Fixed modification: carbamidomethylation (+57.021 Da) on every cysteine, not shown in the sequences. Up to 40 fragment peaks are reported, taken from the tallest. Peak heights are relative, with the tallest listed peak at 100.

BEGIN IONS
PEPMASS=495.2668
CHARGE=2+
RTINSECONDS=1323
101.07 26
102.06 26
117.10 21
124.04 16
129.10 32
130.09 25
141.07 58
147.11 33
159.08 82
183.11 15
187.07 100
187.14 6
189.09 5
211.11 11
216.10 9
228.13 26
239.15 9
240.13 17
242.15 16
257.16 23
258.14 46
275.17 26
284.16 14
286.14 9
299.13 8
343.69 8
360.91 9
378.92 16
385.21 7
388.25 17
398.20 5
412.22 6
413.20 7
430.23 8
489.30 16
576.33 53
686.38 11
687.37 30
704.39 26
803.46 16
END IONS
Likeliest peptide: GEVQSTLQK (99%)
Formula: C41H72N12O16
Monoisotopic mass: 988.5189 Da
Error: +0.1 ppm
Bonds covered: 7 of 8
Protein match: Coagulation factor XI (F11, Q91Y47)
Residues: 525-533
Order not fixed by the main ion series: G1-E2
Ion assignments: 147.11: y1, 275.17: y2, 388.25: y3, 489.30: y4, 576.33: y5, 704.39: y6, 803.46: y7, 187.07: b2, 286.14: b3, 129.10: y1-H2O, 130.09: y1-NH3, 257.16: y2-H2O, 686.38: y6-H2O, 687.37: y6-NH3, 343.69: y6-H2O++, 159.08: a2, 258.14: a3, 189.09: ST internal, 216.10: QS internal, 228.13: VQ internal, 242.15: LQ internal, 430.23: QSTL internal, 101.07: immonium Q, 102.06: immonium E

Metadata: The sample was prepared from Mus musculus. Sample conditions: strain: CD1; material: plasma; extract: heparin-bound fraction; health: normal pancreas. The digesting enzyme was trypsin. Source instrument: Q Exactive.